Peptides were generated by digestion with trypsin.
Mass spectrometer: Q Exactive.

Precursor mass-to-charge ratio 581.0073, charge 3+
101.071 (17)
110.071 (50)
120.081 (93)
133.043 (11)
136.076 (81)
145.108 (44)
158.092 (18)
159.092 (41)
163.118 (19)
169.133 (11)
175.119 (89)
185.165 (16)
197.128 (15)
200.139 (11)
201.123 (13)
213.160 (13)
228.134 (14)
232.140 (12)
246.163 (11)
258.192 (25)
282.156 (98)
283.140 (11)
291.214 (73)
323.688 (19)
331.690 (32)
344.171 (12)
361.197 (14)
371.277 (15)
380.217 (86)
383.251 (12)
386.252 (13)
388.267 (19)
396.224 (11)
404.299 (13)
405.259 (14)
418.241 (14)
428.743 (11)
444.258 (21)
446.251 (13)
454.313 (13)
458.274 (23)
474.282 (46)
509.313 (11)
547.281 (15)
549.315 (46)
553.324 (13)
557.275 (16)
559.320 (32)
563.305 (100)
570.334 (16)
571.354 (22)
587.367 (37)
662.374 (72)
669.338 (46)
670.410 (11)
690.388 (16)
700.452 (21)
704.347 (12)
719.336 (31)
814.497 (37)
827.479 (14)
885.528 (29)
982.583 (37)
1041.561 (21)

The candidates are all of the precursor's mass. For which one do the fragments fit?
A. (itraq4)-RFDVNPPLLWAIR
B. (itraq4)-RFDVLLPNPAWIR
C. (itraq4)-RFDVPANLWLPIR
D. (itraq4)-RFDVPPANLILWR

Option D. The counts of b and y ions that match are 6 for A, 6 for B, 7 for C and 15 for D.

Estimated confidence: 99%
Labelled peaks: 120.08: immonium F, 145.11: intact tag, 158.09: y1-NH3, 159.09: immonium W, 169.13: internal VP-CO, 175.12: y1, 197.13: internal VP, 200.14: internal NL-CO, 228.13: internal NL, 282.16: b3++, 283.14: internal PAN, 331.69: b4++, 344.17: y2-NH3, 361.20: y2, 380.22: b5++, 396.22: internal PANL, 428.74: b6++, 474.28: y3, 563.31: b3, 570.33: y4-NH3, 587.37: y4, 662.37: b4, 700.45: y5, 814.50: y6, 885.53: y7, 982.58: y8, 1041.56: b8